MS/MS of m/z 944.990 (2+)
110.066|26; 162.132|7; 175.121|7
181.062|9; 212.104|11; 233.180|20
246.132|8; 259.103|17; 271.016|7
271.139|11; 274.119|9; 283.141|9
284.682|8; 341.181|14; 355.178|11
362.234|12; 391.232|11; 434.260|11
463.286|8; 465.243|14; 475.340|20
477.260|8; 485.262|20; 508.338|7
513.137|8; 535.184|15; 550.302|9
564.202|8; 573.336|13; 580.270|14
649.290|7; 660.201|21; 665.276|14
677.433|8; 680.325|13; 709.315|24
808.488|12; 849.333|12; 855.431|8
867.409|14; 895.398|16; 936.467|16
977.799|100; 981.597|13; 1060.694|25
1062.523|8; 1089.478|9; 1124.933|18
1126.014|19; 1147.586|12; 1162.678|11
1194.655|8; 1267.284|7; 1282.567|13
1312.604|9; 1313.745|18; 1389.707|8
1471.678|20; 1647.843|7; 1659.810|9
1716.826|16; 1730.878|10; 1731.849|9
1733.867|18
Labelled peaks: 508.338 is y2, 808.488 is y5, 465.243 is b1, 580.270 is b2, 709.315 is b3, 895.398 is b4, 1282.567 is b8, 936.467 is p-17^2
Candidate peptides: {"[TMTpro]-C[Carbamidomethyl]DEWSVNSVGK[TMTpro]": "high"}
Mods: a TMTpro tag on the N-terminus, carbamidomethylation on C1 and a TMTpro tag on K11
Share of listed intensity explained: 13%
Backbone bonds with an ion: 7 of 10
Protein: Serotransferrin (TF, P02787)
Neutral mass: 1887.965 Da

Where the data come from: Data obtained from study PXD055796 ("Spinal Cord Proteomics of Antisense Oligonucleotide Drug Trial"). The origin of the sample is Homo sapiens. Sample conditions: run type: fraction series; material: spinal cord tissue; extract: high-pH reversed-phase peptide fraction; fraction: 86. The digesting enzyme was trypsin. Setup: Orbitrap Astral, HCD.